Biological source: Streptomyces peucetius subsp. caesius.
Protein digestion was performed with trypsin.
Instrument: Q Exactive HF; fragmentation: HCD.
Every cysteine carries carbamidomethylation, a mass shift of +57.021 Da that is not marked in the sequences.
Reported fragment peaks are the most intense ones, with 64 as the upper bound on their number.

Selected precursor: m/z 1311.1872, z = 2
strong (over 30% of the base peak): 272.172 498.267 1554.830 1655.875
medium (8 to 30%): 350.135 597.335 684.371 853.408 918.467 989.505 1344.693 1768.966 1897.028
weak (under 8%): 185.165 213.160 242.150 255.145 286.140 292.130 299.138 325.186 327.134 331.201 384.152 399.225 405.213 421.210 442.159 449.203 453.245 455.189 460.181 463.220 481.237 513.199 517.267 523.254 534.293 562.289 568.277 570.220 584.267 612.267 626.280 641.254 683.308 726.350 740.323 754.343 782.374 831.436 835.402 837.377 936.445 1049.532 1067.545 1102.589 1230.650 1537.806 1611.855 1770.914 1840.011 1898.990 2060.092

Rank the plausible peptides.
IVADYYGALTPINQLASFSVPEPR
Assignment confidence: 99%

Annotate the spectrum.
y2+ 272.172, y4+ 498.267, y5+ 597.335, y6+ 684.371, y7+ 831.436, y8+ 918.467, y9+ 989.505, y10+ 1102.589, y11+ 1230.650, y12+ 1344.693, y14+ 1554.830, y15+ 1655.875, y16+ 1768.966, y17+ 1840.011, y18+ 1897.028, y19+ 2060.092, b2+ 213.160, b4+ 399.225, b5+ 562.289, b7+ 782.374, b8+ 853.408, b10+ 1067.545, y2-NH3+ 255.145, y4-NH3+ 481.237, y14-NH3+ 1537.806, b8-H2O+ 835.402, b10-H2O+ 1049.532, a2+ 185.165, a5+ 534.293, int(QL) 242.150, int(VAD) 286.140, int(YGA) 292.130, int(YY-CO) 299.138, int(PIN) 325.186, int(YY) 327.134, int(ADY) 350.135, int(YGAL) 405.213, int(SFSV) 421.210, int(DYY) 442.159, int(VADY) 449.203, int(PINQ) 453.245, int(ADYY) 513.199

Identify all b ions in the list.
b2, b4, b5, b7, b8 and b10.

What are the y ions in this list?
y2, y4, y5, y6, y7, y8, y9, y10, y11, y12, y14, y15, y16, y17, y18 and y19.

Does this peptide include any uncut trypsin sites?
None were missed.

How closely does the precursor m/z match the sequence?
The deviation from the calculated m/z of 1311.1841 is +2.3 ppm.